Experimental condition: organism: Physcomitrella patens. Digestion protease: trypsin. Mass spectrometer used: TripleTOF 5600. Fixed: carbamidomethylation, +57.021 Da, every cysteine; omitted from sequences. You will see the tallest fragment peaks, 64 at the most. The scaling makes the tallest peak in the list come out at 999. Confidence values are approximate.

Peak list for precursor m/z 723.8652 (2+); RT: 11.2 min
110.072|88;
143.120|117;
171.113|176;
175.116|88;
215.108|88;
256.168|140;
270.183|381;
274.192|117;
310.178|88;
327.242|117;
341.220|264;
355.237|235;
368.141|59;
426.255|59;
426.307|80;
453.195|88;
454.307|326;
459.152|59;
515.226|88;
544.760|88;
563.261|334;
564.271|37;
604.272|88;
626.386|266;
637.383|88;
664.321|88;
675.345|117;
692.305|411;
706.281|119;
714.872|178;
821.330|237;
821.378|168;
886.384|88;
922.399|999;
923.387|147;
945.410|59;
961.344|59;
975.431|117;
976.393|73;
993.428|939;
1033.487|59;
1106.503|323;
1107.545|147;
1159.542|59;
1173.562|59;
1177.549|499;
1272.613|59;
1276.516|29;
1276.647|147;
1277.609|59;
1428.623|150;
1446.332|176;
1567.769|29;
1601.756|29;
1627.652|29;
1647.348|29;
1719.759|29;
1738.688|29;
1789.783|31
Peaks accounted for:
y1 175.12
y2 274.19
y4 563.26
y5 692.31
y6 821.33
y7 922.40
y8 993.43
y9 1106.50
y10 1177.55
b2 171.11
b3 270.18
b4 341.22
b5 454.31
b7 626.39
b11 1173.56
b12 1272.61
y7-NH3++ 453.20
y8-H2O 975.43
y8-NH3 976.39
y9-H2O++ 544.76
y10-H2O 1159.54
a2 143.12
a5 426.31
precursor-H2O++ 714.87
internal-VALA 355.24
Possible identities:
1. AVVALATEECEVR, probability 99%
Mods: only the fixed ones; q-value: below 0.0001; Order not shown by the fragments: A1-V2, C10-E11